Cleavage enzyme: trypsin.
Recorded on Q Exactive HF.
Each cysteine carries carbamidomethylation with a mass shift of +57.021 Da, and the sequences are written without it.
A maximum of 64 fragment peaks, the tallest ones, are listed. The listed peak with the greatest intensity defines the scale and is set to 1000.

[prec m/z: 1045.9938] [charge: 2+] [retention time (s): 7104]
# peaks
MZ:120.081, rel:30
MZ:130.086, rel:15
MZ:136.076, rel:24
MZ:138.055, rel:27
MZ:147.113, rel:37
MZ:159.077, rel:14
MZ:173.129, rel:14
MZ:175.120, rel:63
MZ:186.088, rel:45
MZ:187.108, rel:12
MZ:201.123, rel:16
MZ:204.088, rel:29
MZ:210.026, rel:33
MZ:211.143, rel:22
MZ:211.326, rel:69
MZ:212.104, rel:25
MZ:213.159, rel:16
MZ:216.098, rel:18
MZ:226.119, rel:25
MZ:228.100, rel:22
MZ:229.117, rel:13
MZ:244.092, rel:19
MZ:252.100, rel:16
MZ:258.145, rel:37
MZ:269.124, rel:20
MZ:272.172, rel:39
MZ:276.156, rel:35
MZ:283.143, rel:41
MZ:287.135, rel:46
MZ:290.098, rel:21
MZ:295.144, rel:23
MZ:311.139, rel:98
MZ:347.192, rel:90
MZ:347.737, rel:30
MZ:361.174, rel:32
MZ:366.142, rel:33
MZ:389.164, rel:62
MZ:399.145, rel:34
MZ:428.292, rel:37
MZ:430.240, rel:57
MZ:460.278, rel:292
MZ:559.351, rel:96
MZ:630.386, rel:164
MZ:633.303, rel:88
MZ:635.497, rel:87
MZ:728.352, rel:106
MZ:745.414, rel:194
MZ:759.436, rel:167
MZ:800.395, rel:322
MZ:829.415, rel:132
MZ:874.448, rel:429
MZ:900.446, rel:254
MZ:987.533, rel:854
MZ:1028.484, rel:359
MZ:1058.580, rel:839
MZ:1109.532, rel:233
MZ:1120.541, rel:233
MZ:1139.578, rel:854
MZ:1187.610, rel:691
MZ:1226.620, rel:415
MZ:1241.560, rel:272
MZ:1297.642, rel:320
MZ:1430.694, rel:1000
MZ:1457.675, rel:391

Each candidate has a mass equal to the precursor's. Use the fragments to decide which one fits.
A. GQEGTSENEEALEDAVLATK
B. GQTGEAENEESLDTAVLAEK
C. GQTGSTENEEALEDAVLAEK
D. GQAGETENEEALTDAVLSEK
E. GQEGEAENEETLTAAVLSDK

Which one? C, GQTGSTENEEALEDAVLAEK.

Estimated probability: 99%
Labelled peaks:
130.086  y1-NH3+
147.113  y1+
159.077  TG internal
186.088  b2+
213.159  VL internal
216.098  EN-CO internal
244.092  EN internal
258.145  y2-H2O+
269.124  b3-H2O+
276.156  y2+
287.135  b3+
347.192  y3+
460.278  y4+
559.351  y5+
630.386  y6+
745.414  y7+
874.448  y8+
987.533  y9+
1058.580  y10+
1187.610  y11+
1430.694  y13+